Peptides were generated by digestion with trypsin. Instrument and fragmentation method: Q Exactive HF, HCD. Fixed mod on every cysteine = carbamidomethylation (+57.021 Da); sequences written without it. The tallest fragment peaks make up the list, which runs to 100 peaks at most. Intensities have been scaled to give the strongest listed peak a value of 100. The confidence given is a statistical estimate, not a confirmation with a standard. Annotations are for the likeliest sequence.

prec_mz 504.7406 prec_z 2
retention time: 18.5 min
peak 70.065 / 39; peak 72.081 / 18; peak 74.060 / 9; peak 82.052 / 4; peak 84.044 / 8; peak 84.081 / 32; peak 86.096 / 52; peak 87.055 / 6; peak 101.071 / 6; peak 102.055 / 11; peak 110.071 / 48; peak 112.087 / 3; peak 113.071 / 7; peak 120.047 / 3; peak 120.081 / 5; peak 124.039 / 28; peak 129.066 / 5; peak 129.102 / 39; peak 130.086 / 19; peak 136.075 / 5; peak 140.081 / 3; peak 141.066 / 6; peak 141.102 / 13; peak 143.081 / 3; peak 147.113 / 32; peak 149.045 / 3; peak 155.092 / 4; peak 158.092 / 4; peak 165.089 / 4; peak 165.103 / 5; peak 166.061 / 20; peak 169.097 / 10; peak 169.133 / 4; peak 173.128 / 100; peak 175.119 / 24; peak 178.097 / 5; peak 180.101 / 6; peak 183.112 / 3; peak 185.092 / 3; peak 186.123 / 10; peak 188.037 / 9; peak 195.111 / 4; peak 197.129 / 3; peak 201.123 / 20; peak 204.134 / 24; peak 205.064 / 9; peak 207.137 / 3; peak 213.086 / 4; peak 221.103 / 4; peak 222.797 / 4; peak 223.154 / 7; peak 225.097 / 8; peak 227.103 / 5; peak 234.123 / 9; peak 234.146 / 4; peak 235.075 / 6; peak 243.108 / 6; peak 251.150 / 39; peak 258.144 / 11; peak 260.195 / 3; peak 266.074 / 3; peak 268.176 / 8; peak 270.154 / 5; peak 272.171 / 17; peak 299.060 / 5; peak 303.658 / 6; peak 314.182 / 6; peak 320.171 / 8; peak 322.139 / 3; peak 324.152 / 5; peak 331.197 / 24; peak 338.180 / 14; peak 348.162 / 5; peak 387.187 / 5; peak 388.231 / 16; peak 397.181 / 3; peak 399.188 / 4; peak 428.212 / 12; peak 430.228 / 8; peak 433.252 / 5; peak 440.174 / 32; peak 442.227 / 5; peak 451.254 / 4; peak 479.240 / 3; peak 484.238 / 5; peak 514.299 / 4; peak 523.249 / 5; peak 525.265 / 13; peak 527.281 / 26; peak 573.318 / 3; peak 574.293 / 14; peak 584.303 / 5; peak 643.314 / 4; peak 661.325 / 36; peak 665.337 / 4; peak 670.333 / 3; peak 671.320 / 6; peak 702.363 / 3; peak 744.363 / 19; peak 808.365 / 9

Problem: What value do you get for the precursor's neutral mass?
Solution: 1007.467 Da, found by subtracting 1.00728 from the m/z and multiplying the difference by 2.

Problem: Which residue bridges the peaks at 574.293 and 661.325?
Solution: The separation is 87.032, consistent with serine (S) at residue mass 87.032.

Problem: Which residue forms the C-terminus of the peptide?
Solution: Arginine, i.e. R.

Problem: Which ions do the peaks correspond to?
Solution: y1 +R (175.119); y3 +NV (388.231); y5 +AD (574.293); y6 +S (661.325); y7 +M(ox) (808.365); b2 +SL (201.123); b3 +M(ox) (348.162); y1-NH3 (158.092); y6-H2O (643.314); y7-CH4SO (744.363); b2-H2O (183.112); b5-CH4SO (442.227); a2 (173.128); Imm-V (72.081); Imm-L/I (86.096); Imm-N (87.055); Imm-R-NH3 (112.087)

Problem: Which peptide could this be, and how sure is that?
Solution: SLM(ox)SADNVR
Probability: 0.99
Alternative assignments: nothing close

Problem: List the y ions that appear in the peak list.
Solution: y1, y3, y5, y6 and y7.

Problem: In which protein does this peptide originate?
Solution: ATP-dependent RNA helicase DHX15 (DHX15, O43143, Homo sapiens), residues 653 to 661.

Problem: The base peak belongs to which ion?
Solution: The m/z 173.128 peak is a2, meaning the first 2 residues (SL), charge 1+, minus CO.